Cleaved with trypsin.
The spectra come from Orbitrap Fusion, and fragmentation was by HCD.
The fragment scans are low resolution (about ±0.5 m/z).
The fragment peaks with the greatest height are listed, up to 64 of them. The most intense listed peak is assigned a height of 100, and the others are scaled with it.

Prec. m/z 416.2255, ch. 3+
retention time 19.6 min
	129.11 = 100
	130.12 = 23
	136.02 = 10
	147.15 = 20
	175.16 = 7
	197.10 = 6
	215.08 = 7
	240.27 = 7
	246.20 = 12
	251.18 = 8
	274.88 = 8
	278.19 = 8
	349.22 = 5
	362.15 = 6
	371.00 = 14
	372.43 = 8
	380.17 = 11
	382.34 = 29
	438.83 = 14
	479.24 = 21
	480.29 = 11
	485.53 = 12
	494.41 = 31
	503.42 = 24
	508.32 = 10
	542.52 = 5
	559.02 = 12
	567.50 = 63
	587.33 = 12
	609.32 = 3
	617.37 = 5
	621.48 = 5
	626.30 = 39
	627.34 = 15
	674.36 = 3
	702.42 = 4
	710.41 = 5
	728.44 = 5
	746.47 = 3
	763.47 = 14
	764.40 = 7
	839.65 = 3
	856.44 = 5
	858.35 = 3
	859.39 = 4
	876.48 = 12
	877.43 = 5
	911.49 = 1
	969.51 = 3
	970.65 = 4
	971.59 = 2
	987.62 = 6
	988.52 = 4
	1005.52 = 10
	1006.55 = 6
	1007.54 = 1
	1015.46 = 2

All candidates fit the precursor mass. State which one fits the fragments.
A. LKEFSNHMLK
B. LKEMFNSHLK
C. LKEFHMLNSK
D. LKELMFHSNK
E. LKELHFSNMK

LKELHFSNMK, candidate E. Counting the matched b and y ions gives 11 for A, 13 for B, 7 for C, 10 for D and 17 for E.

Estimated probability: 99%
Peak labels:
y(1)-H2O	129.11
y(1)	147.15
y(4)^2	240.27
y(2)	278.19
y(6)^2	382.34
y(7)^2	438.83
y(4)	479.24
b(8)^2	485.53
y(8)-H2O^2	494.41
y(8)^2	503.42
y(9)^2	567.50
y(5)-NH3	609.32
b(5)	621.48
y(5)	626.30
y(5) iso1	627.34
y(6)	763.47
y(6) iso1	764.40
y(7)	876.48
y(7) iso1	877.43
b(8)	969.51
y(8)	1005.52
y(8) iso1	1006.55